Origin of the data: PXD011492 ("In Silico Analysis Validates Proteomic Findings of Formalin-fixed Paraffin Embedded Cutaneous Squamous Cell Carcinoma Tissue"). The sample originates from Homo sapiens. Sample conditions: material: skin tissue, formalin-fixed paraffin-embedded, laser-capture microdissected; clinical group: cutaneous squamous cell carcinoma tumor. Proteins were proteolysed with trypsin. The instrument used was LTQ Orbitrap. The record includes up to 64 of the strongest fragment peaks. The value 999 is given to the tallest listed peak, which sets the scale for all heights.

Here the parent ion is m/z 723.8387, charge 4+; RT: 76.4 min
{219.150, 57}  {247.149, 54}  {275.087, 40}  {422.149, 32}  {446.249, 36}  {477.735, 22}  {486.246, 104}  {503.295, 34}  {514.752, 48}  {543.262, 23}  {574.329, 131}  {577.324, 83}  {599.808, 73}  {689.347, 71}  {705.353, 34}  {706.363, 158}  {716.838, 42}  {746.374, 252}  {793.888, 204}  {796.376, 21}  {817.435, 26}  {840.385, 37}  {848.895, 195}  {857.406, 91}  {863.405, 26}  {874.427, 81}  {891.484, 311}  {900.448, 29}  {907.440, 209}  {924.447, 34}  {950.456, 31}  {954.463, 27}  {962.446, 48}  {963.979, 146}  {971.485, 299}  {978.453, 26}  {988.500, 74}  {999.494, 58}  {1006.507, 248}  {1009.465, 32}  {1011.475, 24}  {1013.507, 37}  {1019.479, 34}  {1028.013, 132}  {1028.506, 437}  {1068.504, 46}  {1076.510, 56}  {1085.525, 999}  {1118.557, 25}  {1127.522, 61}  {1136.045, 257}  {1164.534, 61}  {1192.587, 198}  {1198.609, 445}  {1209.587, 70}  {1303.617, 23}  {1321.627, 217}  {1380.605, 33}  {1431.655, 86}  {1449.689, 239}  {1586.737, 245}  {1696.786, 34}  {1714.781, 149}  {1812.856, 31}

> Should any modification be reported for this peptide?
Yes, carbamidomethylation on C3.

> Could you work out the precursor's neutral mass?
The m/z less the proton mass (1.00728), all multiplied by 4, is 2891.326 Da.

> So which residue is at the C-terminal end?
R (arginine).

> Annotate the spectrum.
y_5+ 577.324, y_6+ +E 706.363, y_8+ +GK 891.484, y_8++ 446.249, y_9+ +D 1006.507, y_10+ +W 1192.587, y_11+ +E 1321.627, y_12+ +Q 1449.689, y_13+ +H 1586.737, y_13++ 793.888, y_14+ +Q 1714.781, y_15++ +V 907.440, y_16++ +L 963.979, y_17++ +A 999.494, y_18++ +G 1028.013, y_19++ +D 1085.525, y_20++ +T 1136.045, y_21++ +F 1209.587, y_6-NH3+ 689.347, y_7-NH3+ 817.435, y_9-H2O+ 988.500, y_11-H2O+ 1303.617, y_12-H2O+ 1431.655, y_12-NH3++ 716.838, y_14-H2O+ 1696.786, y_14-H2O++ 848.895, y_18-NH3++ 1019.479, y_19-H2O++ 1076.510, y_20-NH3++ 1127.522, int. C[+57.0215]NF 422.149

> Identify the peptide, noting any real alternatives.
TVC[+57.0215]NFTDGALVQHQEWDGKESTITR, probability 99%

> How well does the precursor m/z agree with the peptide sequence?
With a calculated m/z of 723.8450, the error comes to -8.7 ppm.

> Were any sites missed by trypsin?
1, after K19.

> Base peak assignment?
That peak, m/z 1085.525, is y_19++: the last 19 residues (DGALVQHQEWDGKESTITR), charge 2+.

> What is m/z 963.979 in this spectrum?
Assignment for m/z 963.979: y_16++, i.e. the last 16 residues (LVQHQEWDGKESTITR), charge 2+.